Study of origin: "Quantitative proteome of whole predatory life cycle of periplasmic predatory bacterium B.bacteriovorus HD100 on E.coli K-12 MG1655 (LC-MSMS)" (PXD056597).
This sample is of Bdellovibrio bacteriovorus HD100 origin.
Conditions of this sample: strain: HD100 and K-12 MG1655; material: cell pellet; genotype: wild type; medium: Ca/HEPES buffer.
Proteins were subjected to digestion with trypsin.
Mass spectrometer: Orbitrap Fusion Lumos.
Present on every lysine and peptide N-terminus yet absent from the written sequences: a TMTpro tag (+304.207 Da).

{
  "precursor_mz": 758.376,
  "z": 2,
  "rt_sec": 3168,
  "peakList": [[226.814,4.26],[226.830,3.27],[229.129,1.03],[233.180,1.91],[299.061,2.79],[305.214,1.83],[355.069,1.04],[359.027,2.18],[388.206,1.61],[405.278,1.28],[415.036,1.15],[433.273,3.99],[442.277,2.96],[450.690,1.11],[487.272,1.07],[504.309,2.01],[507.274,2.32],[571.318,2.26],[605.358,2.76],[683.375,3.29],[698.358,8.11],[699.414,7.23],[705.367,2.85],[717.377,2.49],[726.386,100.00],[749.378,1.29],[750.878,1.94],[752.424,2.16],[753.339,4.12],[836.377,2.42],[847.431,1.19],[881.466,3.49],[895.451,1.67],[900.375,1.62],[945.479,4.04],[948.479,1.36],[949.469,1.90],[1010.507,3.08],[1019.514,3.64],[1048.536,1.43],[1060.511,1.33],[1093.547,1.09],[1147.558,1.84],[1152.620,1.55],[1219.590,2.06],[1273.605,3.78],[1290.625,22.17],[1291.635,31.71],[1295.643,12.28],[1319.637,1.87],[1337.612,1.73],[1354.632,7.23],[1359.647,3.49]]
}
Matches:
1) SDMDM[Oxidation]IVAGTR, 90%
PTMs: oxidation on M5
Calculated monoisotopic mass: 1514.7394 Da
Intensity explained: 10%
Source protein: Polyribonucleotide nucleotidyltransferase (pnp, Q6MMS2)
Position in protein: 170-180
Measured neutral mass: 1514.737 Da
Fragment annotation: 507.274: b2; 753.339: b4; 900.375: b5; 699.414: y7-CH4SO; 945.479: y9-CH4SO; 1060.511: y10-CH4SO; 836.377: b5-CH4SO; 949.469: b6-CH4SO; 1048.536: b7-CH4SO; 749.378: precursor-H2O^2+; 305.214: intact tag
Another precursor seems to contribute: QATFEEM[Oxidation]IAR (2+), giving 504.309: b2; 605.358: b3; 752.424: b4; 881.466: b5; 1010.507: b6